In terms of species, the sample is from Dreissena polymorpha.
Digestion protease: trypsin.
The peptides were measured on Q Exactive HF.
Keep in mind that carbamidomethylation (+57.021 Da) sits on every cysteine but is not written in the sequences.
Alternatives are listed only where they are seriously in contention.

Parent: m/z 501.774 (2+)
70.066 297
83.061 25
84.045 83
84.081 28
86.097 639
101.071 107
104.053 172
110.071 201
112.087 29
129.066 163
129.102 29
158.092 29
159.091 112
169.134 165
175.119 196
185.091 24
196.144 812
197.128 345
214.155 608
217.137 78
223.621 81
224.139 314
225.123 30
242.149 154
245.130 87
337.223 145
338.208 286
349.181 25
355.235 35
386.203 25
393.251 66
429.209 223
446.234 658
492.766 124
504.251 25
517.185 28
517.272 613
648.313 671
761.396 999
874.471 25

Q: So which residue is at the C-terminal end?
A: That is arginine (R).

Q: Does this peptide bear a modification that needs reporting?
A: No, none to report.

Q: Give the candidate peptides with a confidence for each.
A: QILMAPSSR (near certain, 99%)

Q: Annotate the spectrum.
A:
- y1, 175.119
- y3, 349.181
- y4, 446.234
- y4++, 223.621
- y5, 517.272
- y6, 648.313
- y7, 761.396
- b2, 242.149
- b3, 355.235
- y1-NH3, 158.092
- y4-NH3, 429.209
- b2-H2O, 224.139
- b2-NH3, 225.123
- b3-H2O, 337.223
- b3-NH3, 338.208
- a1, 101.071
- a2, 214.155
- precursor-H2O++, 492.766
- PS internal, 185.091
- LM-CO internal, 217.137
- LM internal, 245.130
- imm P, 70.066
- imm Q-NH3, 84.045
- imm L/I, 86.097
- imm M, 104.053
- imm R-NH3, 112.087

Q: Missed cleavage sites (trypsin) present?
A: Missed cleavages: none.

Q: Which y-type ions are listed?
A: y1, y3, y4, y5, y6 and y7.

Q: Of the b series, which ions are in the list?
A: b2 and b3.

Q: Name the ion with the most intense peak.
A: m/z: 761.396 | Ion: y7 | Description: the last 7 residues (LMAPSSR), charge 1+